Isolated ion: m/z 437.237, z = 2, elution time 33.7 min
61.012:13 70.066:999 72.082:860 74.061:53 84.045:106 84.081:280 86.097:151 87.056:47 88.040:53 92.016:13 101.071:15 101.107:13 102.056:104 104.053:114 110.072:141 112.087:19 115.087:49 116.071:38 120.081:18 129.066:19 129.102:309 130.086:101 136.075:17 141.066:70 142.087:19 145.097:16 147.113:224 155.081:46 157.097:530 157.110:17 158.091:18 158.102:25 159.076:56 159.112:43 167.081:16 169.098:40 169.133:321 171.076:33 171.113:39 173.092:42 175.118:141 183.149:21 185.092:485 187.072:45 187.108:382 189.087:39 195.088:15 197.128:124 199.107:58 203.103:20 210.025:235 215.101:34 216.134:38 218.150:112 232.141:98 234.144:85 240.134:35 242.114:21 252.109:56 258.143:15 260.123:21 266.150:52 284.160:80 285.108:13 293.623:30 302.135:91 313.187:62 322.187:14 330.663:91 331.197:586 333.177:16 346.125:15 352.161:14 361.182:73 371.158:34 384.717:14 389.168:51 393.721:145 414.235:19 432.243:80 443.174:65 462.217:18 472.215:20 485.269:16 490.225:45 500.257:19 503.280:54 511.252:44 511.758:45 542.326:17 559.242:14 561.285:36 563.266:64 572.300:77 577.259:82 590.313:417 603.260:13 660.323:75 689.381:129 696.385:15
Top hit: SPVSATPSK (confidence 0.99)
Chemical formula: C37H64N10O14
Monoisotopic mass: 872.4603 Da
Intensity explained: 71%
Bonds covered: 8 of 8
Assignments:
m/z 147.113: y1
m/z 234.144: y2
m/z 331.197: y3
m/z 432.243: y4
m/z 503.280: y5
m/z 590.313: y6
m/z 689.381: y7
m/z 393.721: y8²⁺
m/z 185.092: b2
m/z 284.160: b3
m/z 129.102: y1-H2O
m/z 130.086: y1-NH3
m/z 216.134: y2-H2O
m/z 313.187: y3-H2O
m/z 414.235: y4-H2O
m/z 485.269: y5-H2O
m/z 572.300: y6-H2O
m/z 384.717: y8-H2O²⁺
m/z 167.081: b2-H2O
m/z 266.150: b3-H2O
m/z 157.097: a2
m/z 141.066: int. SA-H2O
m/z 145.097: int. AT-CO
m/z 155.081: int. AT-H2O
m/z 159.076: int. SA
m/z 159.112: int. VS-CO
m/z 169.098: int. VS-H2O
m/z 169.133: int. PV-CO
m/z 171.113: int. TP-CO
m/z 173.092: int. AT
m/z 187.108: int. VS
m/z 197.128: int. PV
m/z 199.107: int. TP
m/z 240.134: int. VSA-H2O
m/z 242.114: int. SAT-H2O
m/z 258.143: int. VSA
m/z 260.123: int. SAT
m/z 70.066: imm P
m/z 72.082: imm V
m/z 74.061: imm T
m/z 84.081: imm K-NH3
m/z 101.107: imm K
m/z 158.102: a2+i

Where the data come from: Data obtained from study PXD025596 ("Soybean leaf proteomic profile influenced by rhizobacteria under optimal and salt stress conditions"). Species of origin: Glycine max. Sample conditions: material: leaf; setting: growth chamber, vermiculite; time: 28 days after planting. The peptides come from proteins digested with trypsin. Acquired on Q Exactive HF.